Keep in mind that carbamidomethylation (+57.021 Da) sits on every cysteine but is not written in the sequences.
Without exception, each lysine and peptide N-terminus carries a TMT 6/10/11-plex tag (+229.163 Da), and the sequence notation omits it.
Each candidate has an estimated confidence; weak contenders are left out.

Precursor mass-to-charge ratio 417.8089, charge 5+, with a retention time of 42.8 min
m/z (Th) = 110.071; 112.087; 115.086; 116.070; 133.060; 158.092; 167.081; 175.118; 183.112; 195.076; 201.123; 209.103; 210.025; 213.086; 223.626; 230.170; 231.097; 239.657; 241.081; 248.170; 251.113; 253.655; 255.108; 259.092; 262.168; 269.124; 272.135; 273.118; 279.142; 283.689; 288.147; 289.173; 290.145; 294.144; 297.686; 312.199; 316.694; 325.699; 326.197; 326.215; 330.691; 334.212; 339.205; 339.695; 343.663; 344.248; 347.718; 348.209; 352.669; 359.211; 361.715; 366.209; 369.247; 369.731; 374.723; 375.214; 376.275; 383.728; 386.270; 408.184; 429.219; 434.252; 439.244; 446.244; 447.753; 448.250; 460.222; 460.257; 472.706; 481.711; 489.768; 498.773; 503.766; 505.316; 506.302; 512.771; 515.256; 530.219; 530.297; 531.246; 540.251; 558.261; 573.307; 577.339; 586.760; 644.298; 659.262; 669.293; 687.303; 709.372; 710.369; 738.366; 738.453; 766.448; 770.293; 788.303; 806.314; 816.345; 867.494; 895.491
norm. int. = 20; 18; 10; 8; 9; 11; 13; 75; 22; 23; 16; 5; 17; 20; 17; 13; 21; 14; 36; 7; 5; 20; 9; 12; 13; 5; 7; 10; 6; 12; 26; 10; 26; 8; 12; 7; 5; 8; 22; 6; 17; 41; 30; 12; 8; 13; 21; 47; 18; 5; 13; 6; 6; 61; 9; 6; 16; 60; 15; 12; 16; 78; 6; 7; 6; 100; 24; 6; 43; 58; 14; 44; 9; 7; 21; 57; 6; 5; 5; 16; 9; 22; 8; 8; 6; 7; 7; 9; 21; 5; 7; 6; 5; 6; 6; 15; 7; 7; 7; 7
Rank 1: RHATAEEVEEEERDR (very high)
Elemental formula: C81[13C]4H138N27[15N]O33
Precursor mass error: -0.2 ppm
Matched intensity: 58%
Bonds covered: 13 of 14
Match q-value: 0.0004
From protein: Ribosome biogenesis protein BRX1 homolog (BRIX1, Q8TDN6)
Species: Homo sapiens
Measured neutral mass: 2084.008 Da
Order taken from the database: none
Fragment matches: imm. H 110.071, imm. R-NH3 112.087, y1-NH3 158.092, y1 175.118, int(HA) 209.103, y3²⁺ 223.626, cleaved tag 230.170, int(EE-CO) 231.097, int(EE-H2O) 241.081, b2-NH3²⁺ 253.655, int(EE) 259.092, b2²⁺ 262.168, y2-H2O 272.135, y2-NH3 273.118, y4-H2O²⁺ 279.142, y4²⁺ 288.147, b3-NH3²⁺ 289.173, y2 290.145, b3²⁺ 297.686, b4-H2O²⁺ 339.205, b4-NH3²⁺ 339.695, y5-H2O²⁺ 343.663, b4²⁺ 348.209, y5²⁺ 352.669, b5-H2O²⁺ 374.723, b5²⁺ 383.728, b1 386.270, y6-H2O²⁺ 408.184, y3-NH3 429.219, b6-H2O²⁺ 439.244, y3 446.244, b6²⁺ 448.250, y7-H2O²⁺ 472.706, y7²⁺ 481.711, b7-H2O²⁺ 503.766, b2-H2O 505.316, b2-NH3 506.302, b7²⁺ 512.771, int(EERD) 530.219, y8²⁺ 531.246, y4-NH3 558.261, b3-NH3 577.339, y9-H2O²⁺ 586.760, y5-NH3 687.303, a5 738.453, b5 766.448, y6-NH3 816.345, a6 867.494, b6 895.491

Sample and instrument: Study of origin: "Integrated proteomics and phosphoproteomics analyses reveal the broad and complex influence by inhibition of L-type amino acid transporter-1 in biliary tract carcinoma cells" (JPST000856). The sample under study is from Homo sapiens. Sample details: strain: KKU-100; material: biliary tract cancer cells; extract: whole proteome. For digestion, trypsin was used. The experiment used Q Exactive as its mass spectrometer.